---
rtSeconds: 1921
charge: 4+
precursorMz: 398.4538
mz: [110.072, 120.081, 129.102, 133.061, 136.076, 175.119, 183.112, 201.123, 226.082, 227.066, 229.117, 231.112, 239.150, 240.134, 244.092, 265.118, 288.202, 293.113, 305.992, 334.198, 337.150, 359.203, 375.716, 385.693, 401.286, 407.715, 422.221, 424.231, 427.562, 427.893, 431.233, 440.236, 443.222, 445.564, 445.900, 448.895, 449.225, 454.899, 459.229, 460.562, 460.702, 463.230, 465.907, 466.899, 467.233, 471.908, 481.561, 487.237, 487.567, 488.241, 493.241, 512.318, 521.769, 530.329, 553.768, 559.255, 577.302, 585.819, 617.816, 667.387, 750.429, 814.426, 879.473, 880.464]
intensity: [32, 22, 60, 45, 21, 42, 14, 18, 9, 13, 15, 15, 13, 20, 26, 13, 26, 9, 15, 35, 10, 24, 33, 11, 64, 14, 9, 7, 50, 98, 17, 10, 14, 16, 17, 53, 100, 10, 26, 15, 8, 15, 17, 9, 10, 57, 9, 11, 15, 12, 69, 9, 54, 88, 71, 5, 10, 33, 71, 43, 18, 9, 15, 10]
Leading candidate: LDQKYEM[Oxidation]HELLR
ID confidence: very high, 99%
Runners-up: none found
PTMs: oxidation on M7; Formula: C69H111N19O22S; Error: -0.7 ppm; From protein: Protein Z-dependent protease inhibitor (SERPINA10, Q9UK55)
Annotation: 175.119: y1 +R | 288.202: y2 +L | 401.286: y3 +L | 530.329: y4 +E | 667.387: y5 +H | 334.198: y5(2+) | 814.426: y6 +M[Oxidation] | 407.715: y6(2+) | 553.768: y8(2+) +YE | 617.816: y9(2+) +K | 454.899: y10(3+) +Q | 493.241: y11(3+) +D | 229.117: b2 +LD | 512.318: y4-H2O | 750.429: y6-CH4SO | 375.716: y6-CH4SO(2+) | 879.473: y7-CH4SO | 463.230: y7-H2O(2+) | 521.769: y8-CH4SO(2+) | 585.819: y9-CH4SO(2+) | 201.123: a2 | 110.072: immonium H | 136.076: immonium Y

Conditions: The sample material stems from Homo sapiens. Protease: trypsin. Fragmentation technique: HCD.